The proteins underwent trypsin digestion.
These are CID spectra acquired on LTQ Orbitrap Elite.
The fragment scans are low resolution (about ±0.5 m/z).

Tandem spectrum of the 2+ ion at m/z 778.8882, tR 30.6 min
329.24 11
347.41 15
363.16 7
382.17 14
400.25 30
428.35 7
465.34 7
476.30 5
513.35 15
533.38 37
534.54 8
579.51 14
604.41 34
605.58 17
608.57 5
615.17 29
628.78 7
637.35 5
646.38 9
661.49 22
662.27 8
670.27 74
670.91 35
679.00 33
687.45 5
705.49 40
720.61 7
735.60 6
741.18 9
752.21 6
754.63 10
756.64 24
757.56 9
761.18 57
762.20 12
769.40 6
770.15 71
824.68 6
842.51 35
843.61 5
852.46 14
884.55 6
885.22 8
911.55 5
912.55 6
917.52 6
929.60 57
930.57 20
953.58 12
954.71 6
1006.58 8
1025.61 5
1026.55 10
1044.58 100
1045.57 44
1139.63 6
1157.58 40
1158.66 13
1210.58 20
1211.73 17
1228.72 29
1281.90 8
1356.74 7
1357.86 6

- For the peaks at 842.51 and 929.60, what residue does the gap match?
  Peak-to-peak difference 87.09; matches serine (S), residue mass 87.03.

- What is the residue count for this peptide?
  15 residues in total.

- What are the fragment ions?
  347.41 = y(3), 476.30 = y(4), 533.38 = y(5), 604.41 = y(6), 705.49 = y(7), 842.51 = y(8), 929.60 = y(9), 465.34 = y(9)²⁺, 1044.58 = y(10), 1157.58 = y(11), 579.51 = y(11)²⁺, 1228.72 = y(12), 615.17 = y(12)²⁺, 1356.74 = y(13), 679.00 = y(13)²⁺, 735.60 = y(14)²⁺, 329.24 = b(3), 400.25 = b(4), 513.35 = b(5), 852.46 = b(8), 953.58 = b(9), 1210.58 = b(12), 1281.90 = b(13), 911.55 = y(9)-H2O, 912.55 = y(9)-NH3, 1026.55 = y(10)-H2O, 1139.63 = y(11)-H2O, 382.17 = b(4)-H2O, 1006.58 = b(10)-H2O, 770.15 = precursor-H2O²⁺, 534.54 = y(5) iso1, 605.58 = y(6) iso1, 843.61 = y(8) iso1, 930.57 = y(9) iso1, 954.71 = b(9) iso1, 1045.57 = y(10) iso1, 1158.66 = y(11) iso1, 1211.73 = b(12) iso1, 1357.86 = y(13) iso1

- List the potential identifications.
  - SIQAIDSHTAGEATR	0.99

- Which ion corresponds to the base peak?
  m/z 1044.58 is identified as y(10), representing the last 10 residues (DSHTAGEATR), charge 1+.

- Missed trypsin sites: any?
  Missed cleavages: none.